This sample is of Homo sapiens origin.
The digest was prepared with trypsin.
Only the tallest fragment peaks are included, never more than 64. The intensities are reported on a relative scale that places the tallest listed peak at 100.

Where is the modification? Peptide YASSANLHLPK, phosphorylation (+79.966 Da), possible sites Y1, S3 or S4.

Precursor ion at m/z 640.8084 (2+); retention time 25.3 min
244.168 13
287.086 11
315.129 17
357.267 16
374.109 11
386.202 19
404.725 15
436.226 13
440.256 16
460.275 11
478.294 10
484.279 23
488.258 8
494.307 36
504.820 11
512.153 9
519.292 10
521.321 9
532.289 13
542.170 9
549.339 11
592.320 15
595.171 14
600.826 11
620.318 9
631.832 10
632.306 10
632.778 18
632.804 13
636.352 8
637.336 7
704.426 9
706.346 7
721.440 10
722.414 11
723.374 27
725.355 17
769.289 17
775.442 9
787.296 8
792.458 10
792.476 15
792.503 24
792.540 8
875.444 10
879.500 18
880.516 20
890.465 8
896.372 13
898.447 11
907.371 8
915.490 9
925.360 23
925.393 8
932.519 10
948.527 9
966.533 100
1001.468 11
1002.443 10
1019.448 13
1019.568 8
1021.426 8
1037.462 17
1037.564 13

A modification at Y1 accounts for y10++ at 519.292, y9+ at 966.533 and y10+ at 1037.564, whereas one at S3 does not. Fits Y1, not S4: y8++ at 440.256, y8+ at 879.500 and y9+ at 966.533. The residue carrying it is Y1: Y[+79.9663]ASSANLHLPK.

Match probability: 0.99
Interpreted peaks:
m/z 244.168: y2+
m/z 374.109: a3+
m/z 386.202: int. SANL
m/z 440.256: y8++
m/z 494.307: y4+
m/z 519.292: y10++
m/z 542.170: b5-H2O+
m/z 721.440: y6+
m/z 769.289: b7-H2O+
m/z 775.442: y7-NH3+
m/z 787.296: b7+
m/z 792.476: y7+
m/z 879.500: y8+
m/z 948.527: y9-H2O+
m/z 966.533: y9+
m/z 1019.448: b9-H2O+
m/z 1019.568: y10-H2O+
m/z 1037.462: b9+
m/z 1037.564: y10+